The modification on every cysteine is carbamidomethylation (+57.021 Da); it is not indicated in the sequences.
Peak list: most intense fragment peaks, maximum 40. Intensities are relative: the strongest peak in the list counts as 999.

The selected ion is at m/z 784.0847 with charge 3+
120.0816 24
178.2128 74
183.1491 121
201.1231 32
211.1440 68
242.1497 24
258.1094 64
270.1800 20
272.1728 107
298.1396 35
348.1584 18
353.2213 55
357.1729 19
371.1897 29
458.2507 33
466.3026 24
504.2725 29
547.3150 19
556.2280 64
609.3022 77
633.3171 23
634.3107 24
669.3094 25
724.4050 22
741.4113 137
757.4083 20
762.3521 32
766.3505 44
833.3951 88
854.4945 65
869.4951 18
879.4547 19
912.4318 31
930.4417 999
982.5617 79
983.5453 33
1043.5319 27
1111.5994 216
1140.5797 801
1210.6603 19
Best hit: LGVTIQELQEVPLPAEEELDK (near certain)
Calculated mass: 2349.2315 Da
Cleavages seen: 12 of 20
Neutral mass: 2349.232 Da
Order not fixed by the main ion series: L1-V3, T4-E7, E18-K21
Explained peaks:
120.0816 24 ?
178.2128 74 ?
183.1491 121 internal PL-28
201.1231 32 internal VT
211.1440 68 internal PL
242.1497 24 internal IQ
258.1094 64 internal QE
270.1800 20 b3
272.1728 107 ?
298.1396 35 internal PAE
348.1584 18 ?
353.2213 55 b4-18
357.1729 19 ?
371.1897 29 internal IQE
458.2507 33 ?
466.3026 24 b5-18
504.2725 29 y4
547.3150 19 ?
556.2280 64 internal PAEEE
609.3022 77 ?
633.3171 23 y5
634.3107 24 ?
669.3094 25 internal PAEEEL
724.4050 22 ?
741.4113 137 b7
757.4083 20 ?
762.3521 32 y6
766.3505 44 ?
833.3951 88 y7
854.4945 65 b8
869.4951 18 ?
879.4547 19 ?
912.4318 31 y8-18
930.4417 999 y8
982.5617 79 b9
983.5453 33 ?
1043.5319 27 y9
1111.5994 216 b10
1140.5797 801 y10
1210.6603 19 b11

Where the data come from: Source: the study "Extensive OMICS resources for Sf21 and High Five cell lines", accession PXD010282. Species in the dataset: Spodoptera frugiperda and Trichoplusia ni. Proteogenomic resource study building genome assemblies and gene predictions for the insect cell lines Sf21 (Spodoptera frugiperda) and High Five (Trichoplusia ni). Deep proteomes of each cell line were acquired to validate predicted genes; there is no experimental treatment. For digestion, trypsin was used. These are deconvoluted peaks, so an ion of higher charge, the precursor included, can appear at its 1+ m/z.